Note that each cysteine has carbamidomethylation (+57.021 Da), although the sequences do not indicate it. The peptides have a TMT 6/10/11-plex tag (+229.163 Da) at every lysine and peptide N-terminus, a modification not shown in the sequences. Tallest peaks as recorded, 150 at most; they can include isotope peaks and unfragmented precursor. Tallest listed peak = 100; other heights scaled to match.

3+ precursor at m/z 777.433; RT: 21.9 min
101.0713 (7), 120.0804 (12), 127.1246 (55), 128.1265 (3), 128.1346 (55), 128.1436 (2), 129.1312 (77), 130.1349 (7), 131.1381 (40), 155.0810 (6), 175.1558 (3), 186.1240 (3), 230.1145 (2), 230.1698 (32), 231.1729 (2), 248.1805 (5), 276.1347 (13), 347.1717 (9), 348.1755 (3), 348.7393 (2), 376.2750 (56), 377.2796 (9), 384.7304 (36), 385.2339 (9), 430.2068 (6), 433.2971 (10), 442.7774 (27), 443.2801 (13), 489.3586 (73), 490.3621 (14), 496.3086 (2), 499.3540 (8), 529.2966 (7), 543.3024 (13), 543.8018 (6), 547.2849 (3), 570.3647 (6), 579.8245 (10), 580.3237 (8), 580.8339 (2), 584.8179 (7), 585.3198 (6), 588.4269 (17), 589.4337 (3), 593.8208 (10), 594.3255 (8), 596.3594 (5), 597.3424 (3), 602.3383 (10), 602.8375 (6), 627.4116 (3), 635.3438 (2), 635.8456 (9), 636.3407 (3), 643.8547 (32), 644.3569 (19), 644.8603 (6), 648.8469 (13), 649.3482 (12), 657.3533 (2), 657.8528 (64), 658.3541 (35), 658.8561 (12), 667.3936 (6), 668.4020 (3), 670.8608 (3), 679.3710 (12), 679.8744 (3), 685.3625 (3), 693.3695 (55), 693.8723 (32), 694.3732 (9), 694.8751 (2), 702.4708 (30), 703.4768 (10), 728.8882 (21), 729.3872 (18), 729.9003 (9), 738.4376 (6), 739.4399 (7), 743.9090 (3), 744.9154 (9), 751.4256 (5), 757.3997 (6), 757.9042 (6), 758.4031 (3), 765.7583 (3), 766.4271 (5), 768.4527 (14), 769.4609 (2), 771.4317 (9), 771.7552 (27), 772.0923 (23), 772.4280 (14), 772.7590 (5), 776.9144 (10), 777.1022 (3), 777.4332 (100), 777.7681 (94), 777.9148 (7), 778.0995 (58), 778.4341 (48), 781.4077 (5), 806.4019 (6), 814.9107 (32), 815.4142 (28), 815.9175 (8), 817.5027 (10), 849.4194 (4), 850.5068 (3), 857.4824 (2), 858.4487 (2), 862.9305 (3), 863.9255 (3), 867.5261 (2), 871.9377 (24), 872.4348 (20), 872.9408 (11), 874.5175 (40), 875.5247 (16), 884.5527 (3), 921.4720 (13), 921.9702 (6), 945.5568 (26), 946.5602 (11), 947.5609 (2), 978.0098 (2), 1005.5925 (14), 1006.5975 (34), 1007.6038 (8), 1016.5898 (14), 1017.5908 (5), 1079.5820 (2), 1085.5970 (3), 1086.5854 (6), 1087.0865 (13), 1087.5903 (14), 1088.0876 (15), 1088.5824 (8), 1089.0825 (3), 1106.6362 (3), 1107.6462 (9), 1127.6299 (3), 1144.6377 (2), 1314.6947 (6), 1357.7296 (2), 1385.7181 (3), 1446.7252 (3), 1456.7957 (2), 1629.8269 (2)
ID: LRPGDVW[+31.9898]TQAAGDNVLK (probable)
Modifications: dioxidation on W7; Elemental formula: C97[13C]8H170N26[15N]2O31; Intensity explained: 76%; Bonds covered: 13 of 16; Taxon: Qipengyuania flava; Order taken from the database: L1-R2, P3-D5
Peak labels: y1 376.2750; y2 489.3586; y3 588.4269; y4 702.4708; y5 817.5027; y6 874.5175; y7 945.5568; y8 1016.5898; y9 1144.6377; b2 499.3540; b5 768.4527; b5++ 384.7304; b6 867.5261; b7 1085.5970; b7++ 543.3024; b8++ 593.8208; b9 1314.6947; b9++ 657.8528; b10 1385.7181; b10++ 693.3695; b11++ 728.8882; b12++ 757.3997; b13++ 814.9107; b14++ 871.9377; b15++ 921.4720; b16++ 978.0098; y6-NH3 857.4824; y9-NH3 1127.6299; y11-NH3 1446.7252; b5-NH3 751.4256; b6-NH3 850.5068; b8-H2O++ 584.8179; b9-H2O++ 648.8469; b13-NH3++ 806.4019; b14-H2O++ 862.9305; prec-H2O+++ 771.4317; prec-NH3+++ 771.7552; prec+++ 777.4332; int(PG) 155.0810; int(TQ) 230.1145; imm Q 101.0713; intact tag 230.1698; reporter 127.1246; reporter 128.1265; reporter 128.1346; reporter 129.1312; reporter 130.1349; reporter 131.1381; intact tag iso1 231.1729; y1 iso1 377.2796; b5++ iso1 385.2339; y2 iso1 490.3621; b7++ iso1 543.8018; b8-H2O++ iso1 585.3198; y3 iso1 589.4337; b8++ iso1 594.3255; b9-H2O++ iso1 649.3482; b9++ iso1 658.3541; b9++ iso2 658.8561; b10++ iso1 693.8723; b10++ iso2 694.3732; b10++ iso3 694.8751; y4 iso1 703.4768; b11++ iso1 729.3872; b12++ iso1 757.9042; b12++ iso2 758.4031; b5 iso1 769.4609; prec-NH3+++ iso1 772.0923; prec-NH3+++ iso2 772.4280; prec-NH3+++ iso3 772.7590; prec+++ iso1 777.7681; prec+++ iso2 778.0995; prec+++ iso3 778.4341; b13++ iso1 815.4142; b13++ iso2 815.9175; b14++ iso1 872.4348; b14++ iso2 872.9408; y6 iso1 875.5247; b15++ iso1 921.9702; y7 iso1 946.5602; y7 iso2 947.5609; y8 iso1 1017.5908

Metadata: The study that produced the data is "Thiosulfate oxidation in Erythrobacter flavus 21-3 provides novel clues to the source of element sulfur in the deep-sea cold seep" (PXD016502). Taxonomy: Qipengyuania flava. Cells lysed in 8 M urea with sonication, reduced, alkylated and digested with trypsin; TMT labelled; high-pH reversed-phase fractionation into 18 fractions; nanoLC-MS/MS on a Q Exactive Plus with an EASY-nLC 1000. Recorded for this sample: strain: 21-3; genome: CP032228; material: cells; genotype: wild type; medium: 2216E marine broth in artificial seawater. The protease used was trypsin. Mass spectrometer Q Exactive Plus, fragmentation HCD.